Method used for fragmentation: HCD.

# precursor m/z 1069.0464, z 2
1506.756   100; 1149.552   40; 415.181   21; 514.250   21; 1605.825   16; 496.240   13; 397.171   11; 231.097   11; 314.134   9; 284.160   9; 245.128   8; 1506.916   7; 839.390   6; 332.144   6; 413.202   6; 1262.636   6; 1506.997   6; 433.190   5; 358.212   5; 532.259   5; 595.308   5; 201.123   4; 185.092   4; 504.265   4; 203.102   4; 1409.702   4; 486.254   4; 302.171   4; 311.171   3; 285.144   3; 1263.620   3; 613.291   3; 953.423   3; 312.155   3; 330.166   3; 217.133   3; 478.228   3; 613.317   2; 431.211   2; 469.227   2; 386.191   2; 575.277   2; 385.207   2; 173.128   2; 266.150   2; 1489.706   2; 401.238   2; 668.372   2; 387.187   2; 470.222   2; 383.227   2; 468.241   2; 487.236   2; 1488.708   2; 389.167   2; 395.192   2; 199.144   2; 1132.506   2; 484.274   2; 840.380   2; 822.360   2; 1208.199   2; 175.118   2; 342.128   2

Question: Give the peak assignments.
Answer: 173.128 (internal TV-CO), 175.118 (y1), 199.144 (internal VV), 201.123 (internal TV), 203.102 (a2), 217.133 (internal PF-CO), 231.097 (b2), 245.128 (internal PF), 284.160 (internal TTV-H2O), 302.171 (internal TTV), 311.171 (internal PVN), 314.134 (b3-H2O), 332.144 (b3), 358.212 (internal PFL), 401.238 (internal TTVV), 415.181 (b4-H2O), 431.211 (internal ETTV), 433.190 (b4), 504.265 (a5), 514.250 (b5-H2O), 532.259 (b5), 575.277 (y10²⁺), 613.291 (y5), 613.317 (b6-H2O), 668.372 (internal PFLPVN), 822.360 (y7-NH3), 839.390 (y7), 953.423 (y8), 1149.552 (y10), 1262.636 (y11), 1409.702 (y12), 1506.756 (y13), 1605.825 (y14)

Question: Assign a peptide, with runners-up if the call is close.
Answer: TETTVVPFLPVNPEYSSTR
Certainty: confident